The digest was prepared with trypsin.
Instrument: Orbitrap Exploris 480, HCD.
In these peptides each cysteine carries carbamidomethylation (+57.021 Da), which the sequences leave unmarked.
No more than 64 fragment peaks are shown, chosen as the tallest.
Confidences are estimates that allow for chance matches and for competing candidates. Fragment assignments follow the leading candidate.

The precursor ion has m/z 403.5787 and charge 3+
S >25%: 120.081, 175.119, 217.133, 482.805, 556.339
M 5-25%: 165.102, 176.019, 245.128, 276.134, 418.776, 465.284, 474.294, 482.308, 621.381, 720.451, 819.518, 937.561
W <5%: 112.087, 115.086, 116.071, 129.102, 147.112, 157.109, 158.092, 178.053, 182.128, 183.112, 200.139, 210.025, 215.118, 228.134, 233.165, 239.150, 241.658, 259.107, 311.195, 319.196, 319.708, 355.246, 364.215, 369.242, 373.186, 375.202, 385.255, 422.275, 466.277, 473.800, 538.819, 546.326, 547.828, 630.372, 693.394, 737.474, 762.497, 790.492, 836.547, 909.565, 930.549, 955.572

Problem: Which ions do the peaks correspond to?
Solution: 556.339 (y9(2+)) | 482.805 (y8(2+)) | 120.081 (F immonium) | 217.133 (a2) | 175.119 (y1) | 482.308 (y4) | 418.776 (y7(2+)) | 276.134 (int FQ) | 720.451 (y6-17) | 474.294 (y8-17(2+)) | 819.518 (y7-17) | 465.284 (y4-17) | 621.381 (y5-17) | 245.128 (b2) | 200.139 (int QV-28) | 375.202 (int FQV) | 369.242 (y6(2+)) | 373.186 (b3) | 112.087 (R-17 immonium) | 547.828 (y9-17(2+)) | 228.134 (int QV) | 158.092 (y1-17) | 385.255 (y3) | 364.215 (b6(2+)) | 319.708 (y5(2+)) | 241.658 (y4(2+)) | 836.547 (y7) | 355.246 (int VVR) | 157.109 (y1-18) | 737.474 (y6) | 311.195 (y5-17(2+))

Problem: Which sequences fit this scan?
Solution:
- PFQVVRPPLR	very high

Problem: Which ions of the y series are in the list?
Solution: y1, y3, y4, y5, y6, y7, y8 and y9.

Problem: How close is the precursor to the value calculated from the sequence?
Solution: The calculated m/z comes out at 403.5803, for an error of -3.9 ppm.

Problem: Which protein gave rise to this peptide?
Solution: Cruciferin CRU1 (CRU1, P33525, Brassica napus), residues 289 to 298 (not unique: other genes encoding it, 6).

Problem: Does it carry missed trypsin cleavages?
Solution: No.